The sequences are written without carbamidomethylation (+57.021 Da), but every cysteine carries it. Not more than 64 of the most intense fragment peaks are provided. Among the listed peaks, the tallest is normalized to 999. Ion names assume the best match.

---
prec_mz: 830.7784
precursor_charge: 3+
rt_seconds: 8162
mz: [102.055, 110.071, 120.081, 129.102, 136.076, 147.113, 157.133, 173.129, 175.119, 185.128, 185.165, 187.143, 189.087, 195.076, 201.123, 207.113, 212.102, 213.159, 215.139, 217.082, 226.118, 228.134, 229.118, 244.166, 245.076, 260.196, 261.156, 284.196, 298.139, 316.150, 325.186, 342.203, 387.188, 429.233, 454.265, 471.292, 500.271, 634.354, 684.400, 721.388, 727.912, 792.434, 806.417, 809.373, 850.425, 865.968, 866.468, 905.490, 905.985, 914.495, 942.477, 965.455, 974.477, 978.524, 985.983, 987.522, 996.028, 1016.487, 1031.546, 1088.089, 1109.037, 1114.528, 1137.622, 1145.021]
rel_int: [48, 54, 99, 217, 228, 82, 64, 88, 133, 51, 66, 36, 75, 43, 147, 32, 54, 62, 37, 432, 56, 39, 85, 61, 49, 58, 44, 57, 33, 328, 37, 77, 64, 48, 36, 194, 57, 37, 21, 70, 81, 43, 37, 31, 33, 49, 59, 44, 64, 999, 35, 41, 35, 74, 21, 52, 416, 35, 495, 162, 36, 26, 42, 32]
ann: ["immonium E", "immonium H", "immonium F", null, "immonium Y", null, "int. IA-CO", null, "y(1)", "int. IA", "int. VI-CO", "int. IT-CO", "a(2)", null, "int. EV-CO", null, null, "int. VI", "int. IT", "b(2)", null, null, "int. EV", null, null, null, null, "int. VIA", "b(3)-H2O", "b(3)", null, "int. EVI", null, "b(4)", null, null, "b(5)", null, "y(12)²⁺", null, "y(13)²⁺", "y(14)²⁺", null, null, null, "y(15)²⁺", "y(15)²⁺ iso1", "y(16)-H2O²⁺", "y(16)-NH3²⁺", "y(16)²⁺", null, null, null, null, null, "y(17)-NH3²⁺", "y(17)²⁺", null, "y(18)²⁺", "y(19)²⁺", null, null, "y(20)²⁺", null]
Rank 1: SEVIAYPFESGYAITLAHPLRR
How sure: 0.90
Mass error: +2.7 ppm | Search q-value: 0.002 | Order taken from the database: S1-E2, G11-R21

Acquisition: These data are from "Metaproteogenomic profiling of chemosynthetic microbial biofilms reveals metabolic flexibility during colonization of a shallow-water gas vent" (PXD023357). Experimental condition: organism: microbial mat metagenome (Epsilon- and Gammaproteobacteria); material: filamentous microbial biofilm; setting: shallow-water marine gas vent, about 3 m depth; extract: total protein, Laemmli buffer and urea, in-gel trypsin digest; method: label-free nanoLC-MS/MS, C18, Q Exactive HF, data-dependent acquisition. The peptides result from digestion with trypsin.